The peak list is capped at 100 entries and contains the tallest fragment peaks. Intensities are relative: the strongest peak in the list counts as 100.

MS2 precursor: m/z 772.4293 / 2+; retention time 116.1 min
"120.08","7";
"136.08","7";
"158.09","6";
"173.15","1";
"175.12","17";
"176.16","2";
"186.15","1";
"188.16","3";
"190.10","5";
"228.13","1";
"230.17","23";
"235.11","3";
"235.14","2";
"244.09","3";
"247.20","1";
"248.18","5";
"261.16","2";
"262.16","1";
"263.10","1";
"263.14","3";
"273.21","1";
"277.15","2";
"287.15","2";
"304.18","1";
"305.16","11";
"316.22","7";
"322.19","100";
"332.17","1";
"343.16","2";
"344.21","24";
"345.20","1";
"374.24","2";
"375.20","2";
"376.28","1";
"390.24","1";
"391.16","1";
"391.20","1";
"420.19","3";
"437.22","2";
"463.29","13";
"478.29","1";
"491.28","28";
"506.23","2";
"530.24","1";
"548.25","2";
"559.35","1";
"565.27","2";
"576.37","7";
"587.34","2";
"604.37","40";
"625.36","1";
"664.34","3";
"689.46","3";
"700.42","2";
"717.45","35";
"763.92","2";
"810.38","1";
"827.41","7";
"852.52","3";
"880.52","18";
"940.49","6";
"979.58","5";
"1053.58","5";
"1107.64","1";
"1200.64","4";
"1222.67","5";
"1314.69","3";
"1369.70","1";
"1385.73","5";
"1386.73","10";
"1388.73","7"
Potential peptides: {"[TMT6plex]-NFLIYVQDFR": 0.99}
Monoisotopic mass: 1542.8398 Da
Precursor error: +2.8 ppm
Explained intensity: 88%
Bonds covered: 9 of 9
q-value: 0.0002
Protein: Rab GDP dissociation inhibitor (Gdi, Q24349)
Measured neutral mass: 1542.844 Da
Order not shown by the fragments: none
Peaks accounted for: 175.12 is y1 +R, 322.19 is y2 +F, 437.22 is y3 +D, 565.27 is y4 +Q, 664.34 is y5 +V, 827.41 is y6 +Y, 940.49 is y7 +I, 1053.58 is y8 +L, 1200.64 is y9 +F, 344.21 is b1 +[TMT6plex]-N, 491.28 is b2 +F, 604.37 is b3 +L, 717.45 is b4 +I, 880.52 is b5 +Y, 979.58 is b6 +V, 1107.64 is b7 +Q, 1222.67 is b8 +D, 158.09 is y1-NH3, 304.18 is y2-H2O, 305.16 is y2-NH3, 420.19 is y3-NH3, 548.25 is y4-NH3, 810.38 is y6-NH3, 587.34 is b3-NH3, 700.42 is b4-NH3, 316.22 is a1, 463.29 is a2, 576.37 is a3, 689.46 is a4, 852.52 is a5, 763.92 is precursor-NH3++, 228.13 is int VQ, 235.11 is int DF-CO, 235.14 is int YV-CO, 244.09 is int QD, 261.16 is int FL, 263.10 is int DF, 263.14 is int YV, 277.15 is int IY, 343.16 is int VQD, 374.24 is int FLI, 390.24 is int LIY, 391.16 is int QDF, 391.20 is int YVQ, 506.23 is int YVQD, 120.08 is F immonium, 136.08 is Y immonium, 230.17 is intact tag

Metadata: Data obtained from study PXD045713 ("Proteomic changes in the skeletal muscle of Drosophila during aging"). Taxon: Drosophila melanogaster. Conditions of this sample: run type: fraction series; strain: w1118; material: thorax (skeletal muscle), male; mixed conditions: age 1 week and 8 weeks; fraction: 14. The protease used was trypsin. Instrument and fragmentation method: Orbitrap Fusion, HCD.